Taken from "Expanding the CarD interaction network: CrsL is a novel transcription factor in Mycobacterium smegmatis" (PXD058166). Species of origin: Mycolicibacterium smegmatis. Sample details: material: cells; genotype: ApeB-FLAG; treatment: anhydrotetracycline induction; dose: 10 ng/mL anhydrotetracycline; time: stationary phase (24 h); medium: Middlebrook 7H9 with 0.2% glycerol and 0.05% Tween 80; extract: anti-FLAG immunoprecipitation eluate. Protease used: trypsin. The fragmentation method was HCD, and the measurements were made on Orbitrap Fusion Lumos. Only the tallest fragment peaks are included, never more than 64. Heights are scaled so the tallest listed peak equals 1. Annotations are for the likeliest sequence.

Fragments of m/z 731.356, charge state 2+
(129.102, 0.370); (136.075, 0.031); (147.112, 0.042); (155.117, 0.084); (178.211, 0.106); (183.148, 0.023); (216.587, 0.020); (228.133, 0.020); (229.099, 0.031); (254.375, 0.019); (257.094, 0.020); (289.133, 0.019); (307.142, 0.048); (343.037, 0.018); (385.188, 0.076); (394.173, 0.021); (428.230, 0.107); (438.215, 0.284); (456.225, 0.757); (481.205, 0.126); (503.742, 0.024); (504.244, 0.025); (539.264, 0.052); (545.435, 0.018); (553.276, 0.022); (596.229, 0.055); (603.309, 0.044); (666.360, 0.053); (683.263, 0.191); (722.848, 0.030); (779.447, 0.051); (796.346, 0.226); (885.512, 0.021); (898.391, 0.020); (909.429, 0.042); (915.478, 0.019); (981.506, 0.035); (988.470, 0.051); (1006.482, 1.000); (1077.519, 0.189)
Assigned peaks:
147.112,y1 +K
307.142,y2 +C[Carbamidomethyl]
394.173,y3 +S
481.205,y4 +S
596.229,y5 +D
683.263,y6 +S
796.346,y7 +L
909.429,y8 +I
1006.482,y9 +P
503.742,y9^2
1077.519,y10 +A
539.264,y10^2
603.309,y11^2 +K
257.094,b2 +C[Pyro-carbamidomethyl]L
385.188,b3 +K
456.225,b4 +A
553.276,b5 +P
666.360,b6 +I
779.447,b7 +L
981.506,b9 +SD
129.102,y1-H2O
289.133,y2-H2O
988.470,y9-H2O
438.215,b4-H2O
229.099,a2
428.230,a4
504.244,y9^2 isotope
Leading candidate: C[Pyro-carbamidomethyl]LKAPILSDSSC[Carbamidomethyl]K [75%]
Precursor neutral mass: 1460.697 Da